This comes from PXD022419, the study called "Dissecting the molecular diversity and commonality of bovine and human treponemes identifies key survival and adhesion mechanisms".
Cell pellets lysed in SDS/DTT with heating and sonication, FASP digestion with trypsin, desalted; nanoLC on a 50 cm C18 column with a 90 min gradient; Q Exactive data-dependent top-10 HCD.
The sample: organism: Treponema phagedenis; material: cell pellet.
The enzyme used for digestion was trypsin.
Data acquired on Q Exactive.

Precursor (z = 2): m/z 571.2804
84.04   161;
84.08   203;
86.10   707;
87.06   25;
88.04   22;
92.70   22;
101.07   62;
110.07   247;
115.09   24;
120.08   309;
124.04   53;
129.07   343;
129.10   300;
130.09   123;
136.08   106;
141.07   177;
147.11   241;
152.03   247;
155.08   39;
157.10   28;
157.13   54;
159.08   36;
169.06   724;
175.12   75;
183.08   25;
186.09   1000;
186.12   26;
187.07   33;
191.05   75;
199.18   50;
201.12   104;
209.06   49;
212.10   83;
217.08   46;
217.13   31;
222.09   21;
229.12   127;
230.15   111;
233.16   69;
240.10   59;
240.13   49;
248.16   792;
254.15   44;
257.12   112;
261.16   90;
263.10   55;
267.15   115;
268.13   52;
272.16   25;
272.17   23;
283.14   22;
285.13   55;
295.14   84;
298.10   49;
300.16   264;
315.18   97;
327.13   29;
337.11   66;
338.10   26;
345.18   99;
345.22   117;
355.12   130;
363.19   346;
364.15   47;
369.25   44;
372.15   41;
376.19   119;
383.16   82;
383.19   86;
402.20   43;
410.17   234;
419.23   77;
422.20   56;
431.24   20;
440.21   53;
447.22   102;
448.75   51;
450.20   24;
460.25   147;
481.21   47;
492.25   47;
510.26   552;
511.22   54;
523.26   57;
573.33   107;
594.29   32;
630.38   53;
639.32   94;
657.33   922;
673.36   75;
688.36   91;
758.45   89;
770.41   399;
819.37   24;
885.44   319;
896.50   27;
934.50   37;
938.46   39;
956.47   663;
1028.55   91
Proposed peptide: GQADIFFDTK - near certain
Modifications: none | Elemental formula: C52H76N12O17 | Mass error: +1.0 ppm | Share of listed intensity explained: 73% | Bonds covered: 8 of 9
Labelled peaks: imm(Q-NH3) = 84.04; imm(K-NH3) = 84.08; imm(L/I) = 86.10; imm(D) = 88.04; imm(Q) = 101.07; imm(F) = 120.08; y1-H2O+ = 129.10; y1-NH3+ = 130.09; y1+ = 147.11; internal-AD-CO = 159.08; b2-NH3+ = 169.06; b2+ = 186.09; internal-AD = 187.07; internal-DI-CO = 201.12; internal-DT = 217.08; internal-DI = 229.12; y2-H2O+ = 230.15; internal-IF-CO = 233.16; b3-NH3+ = 240.10; y2+ = 248.16; b3+ = 257.12; internal-IF = 261.16; internal-FD = 263.10; internal-FF-CO = 267.15; internal-FF = 295.14; internal-ADI = 300.16; y3-H2O+ = 345.18; b4-NH3+ = 355.12; y3+ = 363.19; internal-FDT = 364.15; b4+ = 372.15; internal-DIF = 376.19; internal-FFD = 410.17; internal-ADIF = 447.22; y4-H2O+ = 492.25; y4+ = 510.26; internal-FFDT = 511.22; internal-DIFF = 523.26; y5-H2O+ = 639.32; y5+ = 657.33; y6+ = 770.41; y7+ = 885.44; y8-H2O+ = 938.46; y8+ = 956.47